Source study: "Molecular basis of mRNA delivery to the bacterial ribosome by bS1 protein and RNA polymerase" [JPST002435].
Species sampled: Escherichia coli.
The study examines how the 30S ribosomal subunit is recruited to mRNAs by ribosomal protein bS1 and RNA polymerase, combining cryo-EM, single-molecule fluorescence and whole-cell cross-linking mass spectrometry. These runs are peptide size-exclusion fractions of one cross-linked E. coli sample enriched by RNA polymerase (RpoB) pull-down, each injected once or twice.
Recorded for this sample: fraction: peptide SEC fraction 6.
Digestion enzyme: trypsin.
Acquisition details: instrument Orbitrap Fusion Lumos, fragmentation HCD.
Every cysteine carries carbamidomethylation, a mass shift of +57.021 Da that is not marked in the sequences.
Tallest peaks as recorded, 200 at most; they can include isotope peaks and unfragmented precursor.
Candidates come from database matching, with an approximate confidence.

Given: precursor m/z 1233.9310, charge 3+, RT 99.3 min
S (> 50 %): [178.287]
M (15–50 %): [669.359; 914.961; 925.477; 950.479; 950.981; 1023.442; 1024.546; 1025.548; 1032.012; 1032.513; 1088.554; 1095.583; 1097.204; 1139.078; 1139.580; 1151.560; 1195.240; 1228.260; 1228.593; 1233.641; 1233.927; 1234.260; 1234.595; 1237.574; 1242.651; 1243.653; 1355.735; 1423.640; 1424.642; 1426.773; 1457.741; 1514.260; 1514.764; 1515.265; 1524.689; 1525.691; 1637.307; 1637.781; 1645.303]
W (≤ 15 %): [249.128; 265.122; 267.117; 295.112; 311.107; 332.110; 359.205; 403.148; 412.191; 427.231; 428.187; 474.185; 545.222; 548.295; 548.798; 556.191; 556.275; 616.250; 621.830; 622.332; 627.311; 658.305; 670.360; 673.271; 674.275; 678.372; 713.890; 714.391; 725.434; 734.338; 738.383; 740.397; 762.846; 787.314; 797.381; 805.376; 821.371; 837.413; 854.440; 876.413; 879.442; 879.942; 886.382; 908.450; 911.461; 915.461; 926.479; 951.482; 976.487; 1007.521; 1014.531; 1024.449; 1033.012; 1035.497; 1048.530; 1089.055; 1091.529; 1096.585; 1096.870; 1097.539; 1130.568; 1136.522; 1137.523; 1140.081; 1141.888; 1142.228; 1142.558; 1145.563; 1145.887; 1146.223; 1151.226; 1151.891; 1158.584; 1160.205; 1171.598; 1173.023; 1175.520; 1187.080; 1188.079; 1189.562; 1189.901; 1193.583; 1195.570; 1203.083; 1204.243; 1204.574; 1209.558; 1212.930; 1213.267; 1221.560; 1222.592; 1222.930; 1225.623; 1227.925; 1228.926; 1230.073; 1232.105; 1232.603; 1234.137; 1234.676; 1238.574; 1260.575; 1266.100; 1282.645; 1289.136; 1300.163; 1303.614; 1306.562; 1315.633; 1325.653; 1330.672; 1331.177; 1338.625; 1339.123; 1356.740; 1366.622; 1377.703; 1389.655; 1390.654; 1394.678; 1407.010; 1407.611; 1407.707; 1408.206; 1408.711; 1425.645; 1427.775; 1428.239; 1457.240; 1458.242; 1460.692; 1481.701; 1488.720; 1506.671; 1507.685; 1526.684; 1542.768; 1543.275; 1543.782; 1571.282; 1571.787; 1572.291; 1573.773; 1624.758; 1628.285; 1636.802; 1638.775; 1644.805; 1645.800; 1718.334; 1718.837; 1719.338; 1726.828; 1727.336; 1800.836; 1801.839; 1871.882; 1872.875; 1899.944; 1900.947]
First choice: LGGAQEIANAVAFLASDEAAYITGETLHVNGGMYM[Oxidation]V
Match probability: 90%
Also possible: LGGAQEIANAVAFLASDEAAYITGETLHVNGGM[Oxidation]YMV, 10%
These differ only in where the modification sits.
Mods: oxidation on M35; Theoretical neutral mass: 3698.7596 Da; Matched intensity: 55%; Bond coverage: 27 of 35; Precursor neutral mass: 3698.771 Da
Fragment matches (first sequence):
- 265.122: y2
- 267.117: int(MY-CO)
- 295.112: int(MY)
- 311.107: int(YM[Oxidation])
- 332.110: int(SDE)
- 403.148: int(ASDE)
- 427.231: b5
- 428.187: y3
- 556.275: b6
- 616.250: y5
- 669.359: b7
- 670.360: b7 13C
- 673.271: y6
- 674.275: y6 13C
- 740.397: b8
- 762.846: y14^2
- 787.314: y7
- 837.413: b9-NH3
- 854.440: b9
- 886.382: y8
- 908.450: b10-NH3
- 925.477: b10
- 926.479: b10 13C
- 1007.521: b11-NH3
- 1023.442: y9
- 1024.449: y9 13C
- 1024.546: b11
- 1025.548: b11 13C
- 1095.583: b12
- 1096.585: b12 13C
- 1136.522: y10
- 1137.523: y10 13C
- 1173.023: y22^2
- 1225.623: b13-NH3
- 1227.925: prec-H2O^3
- 1228.260: prec-H2O^3 13C
- 1228.593: prec-H2O^3 13C2
- 1228.926: prec-H2O^3 13C3
- 1233.927: prec^3
- 1234.260: prec^3 13C
- 1234.595: prec^3 13C2
- 1237.574: y11
- 1238.574: y11 13C
- 1242.651: b13
- 1243.653: b13 13C
- 1338.625: y25^2
- 1339.123: y25^2 13C
- 1355.735: b14
- 1356.740: b14 13C
- 1366.622: y12
- 1407.707: b28^2
- 1408.206: b28^2 13C
- 1408.711: b28^2 13C2
- 1423.640: y13
- 1424.642: y13 13C
- 1425.645: y13 13C2
- 1426.773: b15
- 1427.775: b15 13C
- 1457.240: b29^2
- 1457.741: b29^2 13C
- 1458.242: b29^2 13C2
- 1460.692: y14-CH4SO
- 1506.671: y14-H2O
- 1507.685: y14-H2O 13C
- 1514.260: b30^2
- 1514.764: b30^2 13C
- 1515.265: b30^2 13C2
- 1524.689: y14
- 1525.691: y14 13C
- 1526.684: y14 13C2
- 1542.768: b31^2
- 1543.275: b31^2 13C
- 1543.782: b31^2 13C2
- 1571.282: b32^2
- 1571.787: b32^2 13C
- 1572.291: b32^2 13C2
- 1573.773: y15-CH4SO
- 1628.285: b33-NH3^2
- 1636.802: b33^2
- 1637.307: b33^2 13C
- 1637.781: y15
- 1638.775: y15 13C
- 1718.334: b34^2
- 1718.837: b34^2 13C
- 1719.338: b34^2 13C2
- 1800.836: y16
- 1801.839: y16 13C
- 1871.882: y17
- 1872.875: y17 13C
- 1899.944: b20
- 1900.947: b20 13C